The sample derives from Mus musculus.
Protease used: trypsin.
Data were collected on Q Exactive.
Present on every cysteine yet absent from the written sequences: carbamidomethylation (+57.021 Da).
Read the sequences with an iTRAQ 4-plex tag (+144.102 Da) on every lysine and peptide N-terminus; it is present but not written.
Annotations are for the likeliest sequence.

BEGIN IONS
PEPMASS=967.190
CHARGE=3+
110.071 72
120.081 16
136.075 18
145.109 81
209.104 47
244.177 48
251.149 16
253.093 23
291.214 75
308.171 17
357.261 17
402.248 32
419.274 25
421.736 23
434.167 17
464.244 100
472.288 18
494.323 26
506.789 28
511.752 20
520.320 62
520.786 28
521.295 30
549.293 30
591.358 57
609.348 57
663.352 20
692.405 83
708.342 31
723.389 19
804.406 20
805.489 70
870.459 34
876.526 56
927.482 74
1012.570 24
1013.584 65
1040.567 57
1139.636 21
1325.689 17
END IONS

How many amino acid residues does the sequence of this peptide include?
24 residues long.

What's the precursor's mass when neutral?
Neutral mass: 2898.548 Da; formula: (m/z − 1.00728) × 3.

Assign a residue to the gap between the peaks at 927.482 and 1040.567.
A difference of 113.085 is observed; it matches leucine or isoleucine (L/I), residue mass 113.084.

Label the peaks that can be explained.
imm(H) 110.071; imm(F) 120.081; intact tag 145.109; int(HA) 209.104; b1 244.177; int(IH) 251.149; int(HD) 253.093; y1 291.214; int(VHA) 308.171; b2 357.261; y2-NH3 402.248; y2 419.274; int(DNFG) 434.167; b7²⁺ 464.244; b3 494.323; y3 520.320; b8²⁺ 520.786; y4 591.358; b4 609.348; b11²⁺ 663.352; y5 692.405; b5 723.389; y6 805.489; b6 870.459; y7 876.526; b7 927.482; a8 1012.570; y8 1013.584; b8 1040.567; b9 1139.636; b11 1325.689

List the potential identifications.
  VIHDNFGIVEGLM[+15.9949]TTVHAITATQK (0.99)

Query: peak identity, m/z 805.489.
The signal at m/z 805.489 corresponds to y6, namely the last 6 residues (ITATQK), charge 1+.

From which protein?
Glyceraldehyde-3-phosphate dehydrogenase (Gapdh, P16858), residues 161 to 184; the same sequence is also encoded elsewhere (other genes: 2).

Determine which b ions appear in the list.
b1, b2, b3, b4, b5, b6, b7, b8, b9 and b11.